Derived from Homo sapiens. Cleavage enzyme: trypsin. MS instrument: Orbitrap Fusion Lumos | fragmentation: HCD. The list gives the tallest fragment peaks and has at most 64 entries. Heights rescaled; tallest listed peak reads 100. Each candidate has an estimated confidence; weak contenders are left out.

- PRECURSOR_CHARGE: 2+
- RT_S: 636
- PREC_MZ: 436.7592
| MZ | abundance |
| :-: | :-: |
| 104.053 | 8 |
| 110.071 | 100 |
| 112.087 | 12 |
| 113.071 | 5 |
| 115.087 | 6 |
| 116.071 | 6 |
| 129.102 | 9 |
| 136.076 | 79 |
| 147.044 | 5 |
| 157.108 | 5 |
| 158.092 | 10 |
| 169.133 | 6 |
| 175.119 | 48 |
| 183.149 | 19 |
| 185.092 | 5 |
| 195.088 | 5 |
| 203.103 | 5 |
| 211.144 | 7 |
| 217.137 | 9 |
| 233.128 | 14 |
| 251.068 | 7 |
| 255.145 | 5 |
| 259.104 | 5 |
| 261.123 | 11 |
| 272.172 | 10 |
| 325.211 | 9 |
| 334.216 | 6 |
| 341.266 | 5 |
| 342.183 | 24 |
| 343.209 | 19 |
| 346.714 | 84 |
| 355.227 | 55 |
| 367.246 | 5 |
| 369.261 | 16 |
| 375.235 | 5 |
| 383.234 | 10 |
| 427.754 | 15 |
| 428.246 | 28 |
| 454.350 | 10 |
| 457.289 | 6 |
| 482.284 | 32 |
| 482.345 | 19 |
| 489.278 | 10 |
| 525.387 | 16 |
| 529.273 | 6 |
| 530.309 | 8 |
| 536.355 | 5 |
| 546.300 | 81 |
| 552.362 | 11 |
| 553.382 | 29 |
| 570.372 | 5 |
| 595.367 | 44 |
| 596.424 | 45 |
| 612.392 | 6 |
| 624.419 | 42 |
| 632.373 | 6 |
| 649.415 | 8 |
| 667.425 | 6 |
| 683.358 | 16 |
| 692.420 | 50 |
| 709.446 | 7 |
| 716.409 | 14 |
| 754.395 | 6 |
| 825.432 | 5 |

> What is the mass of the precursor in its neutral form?
(m/z − 1.00728) × 2 = 871.504 Da.

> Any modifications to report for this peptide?
No, none.

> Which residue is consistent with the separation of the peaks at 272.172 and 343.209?
Subtraction gives 71.037, which matches the residue mass of alanine (A) (71.037).

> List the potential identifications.
#1 YPIRAPR (confidence 0.99)

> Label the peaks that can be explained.
112.09 imm(R-NH3), 136.08 imm(Y), 157.11 y1-H2O, 158.09 y1-NH3, 175.12 y1, 183.15 internal PI-CO, 211.14 internal PI, 233.13 a2, 255.15 y2-NH3, 261.12 b2, 272.17 y2, 343.21 y3, 346.71 y6-NH3(2+), 355.23 y6(2+), 367.25 internal PIR, 427.75 p-H2O(2+), 428.25 p-NH3(2+), 482.28 y4-NH3, 530.31 b4, 595.37 y5-NH3, 612.39 y5, 692.42 y6-NH3, 709.45 y6

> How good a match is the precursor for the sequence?
The theoretical m/z is 436.7587, which gives an error of +1.2 ppm.

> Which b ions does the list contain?
b2 and b4.